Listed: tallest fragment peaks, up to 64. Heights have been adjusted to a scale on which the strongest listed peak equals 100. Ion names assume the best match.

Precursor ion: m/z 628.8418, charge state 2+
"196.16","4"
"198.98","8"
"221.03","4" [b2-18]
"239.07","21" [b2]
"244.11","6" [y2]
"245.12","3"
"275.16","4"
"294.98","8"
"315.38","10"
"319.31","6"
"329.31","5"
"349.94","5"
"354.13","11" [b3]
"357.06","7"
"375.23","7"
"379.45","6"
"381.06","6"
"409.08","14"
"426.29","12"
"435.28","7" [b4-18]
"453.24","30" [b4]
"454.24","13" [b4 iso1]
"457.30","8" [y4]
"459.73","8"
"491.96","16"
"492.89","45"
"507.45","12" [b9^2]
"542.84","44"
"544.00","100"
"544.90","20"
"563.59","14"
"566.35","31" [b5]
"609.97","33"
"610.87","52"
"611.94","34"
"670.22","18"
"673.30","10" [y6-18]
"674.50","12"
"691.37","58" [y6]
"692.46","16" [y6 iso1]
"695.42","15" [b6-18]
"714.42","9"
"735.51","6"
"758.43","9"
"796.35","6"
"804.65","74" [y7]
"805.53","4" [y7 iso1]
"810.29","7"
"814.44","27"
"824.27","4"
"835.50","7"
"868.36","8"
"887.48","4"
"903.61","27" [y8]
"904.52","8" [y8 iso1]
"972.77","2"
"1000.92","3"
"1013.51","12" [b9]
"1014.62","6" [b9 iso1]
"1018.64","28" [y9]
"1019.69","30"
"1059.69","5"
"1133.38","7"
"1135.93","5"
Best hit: THDVIFSGRPK
Match probability: 99%
Theoretical neutral mass: 1255.6673 Da
Observed mass: 1255.669 Da
Residues whose order the peaks leave open: T1-H2, F6-S7, G8-R9, P10-K11

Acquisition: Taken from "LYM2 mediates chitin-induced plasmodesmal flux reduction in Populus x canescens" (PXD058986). Organism: Populus tremula x Populus alba. Digest: trypsin. MS/MS acquired on LTQ Orbitrap Velos. Fragments were measured at unit resolution, so match them within 0.5 m/z.